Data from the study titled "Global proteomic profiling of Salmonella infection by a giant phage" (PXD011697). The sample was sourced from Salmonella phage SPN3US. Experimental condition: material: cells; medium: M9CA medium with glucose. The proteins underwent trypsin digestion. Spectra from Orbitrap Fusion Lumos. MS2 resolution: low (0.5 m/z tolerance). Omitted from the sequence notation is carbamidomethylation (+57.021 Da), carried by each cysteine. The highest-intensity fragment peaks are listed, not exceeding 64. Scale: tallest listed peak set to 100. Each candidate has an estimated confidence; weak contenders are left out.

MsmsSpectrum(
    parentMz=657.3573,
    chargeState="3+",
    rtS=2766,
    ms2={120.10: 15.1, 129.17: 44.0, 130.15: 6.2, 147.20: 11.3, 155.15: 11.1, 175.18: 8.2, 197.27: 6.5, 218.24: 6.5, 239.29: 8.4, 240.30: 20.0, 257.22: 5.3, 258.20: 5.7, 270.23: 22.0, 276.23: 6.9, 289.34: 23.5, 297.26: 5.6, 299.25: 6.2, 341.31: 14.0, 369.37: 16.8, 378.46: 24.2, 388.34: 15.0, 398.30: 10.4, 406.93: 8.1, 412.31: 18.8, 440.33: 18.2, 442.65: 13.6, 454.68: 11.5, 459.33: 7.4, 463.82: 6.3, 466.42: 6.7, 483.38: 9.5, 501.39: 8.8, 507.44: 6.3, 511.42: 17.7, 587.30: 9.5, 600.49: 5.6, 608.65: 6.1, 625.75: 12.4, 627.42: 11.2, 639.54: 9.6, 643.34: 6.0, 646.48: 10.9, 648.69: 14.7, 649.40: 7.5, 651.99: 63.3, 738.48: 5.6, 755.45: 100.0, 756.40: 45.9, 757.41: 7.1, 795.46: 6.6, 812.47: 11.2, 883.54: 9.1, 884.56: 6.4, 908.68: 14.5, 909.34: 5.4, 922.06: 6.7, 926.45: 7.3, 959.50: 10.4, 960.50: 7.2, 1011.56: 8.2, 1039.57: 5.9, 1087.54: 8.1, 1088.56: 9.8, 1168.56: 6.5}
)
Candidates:
1) (+26)-KGSSLQQGFQKPAQAVNR: 75%
2) anything else: 25%
Assignments:
175.18: y1 +R
289.34: y2 +N
388.34: y3 +V
459.33: y4 +A
587.30: y5 +Q
883.54: y8 +KPA
1011.56: y9 +Q
908.68: y17 2+
155.15: b1 +(+26)-K
299.25: b3 +GS
627.42: b6 +SLQ
812.47: b8 +QG
406.93: b8 2+
959.50: b9 +F
1087.54: b10 +Q
795.46: b8-NH3
378.46: b7 2+ or y7 2+
755.45: y7 or b7
120.10: immonium F
884.56: y8 isotope
960.50: b9 isotope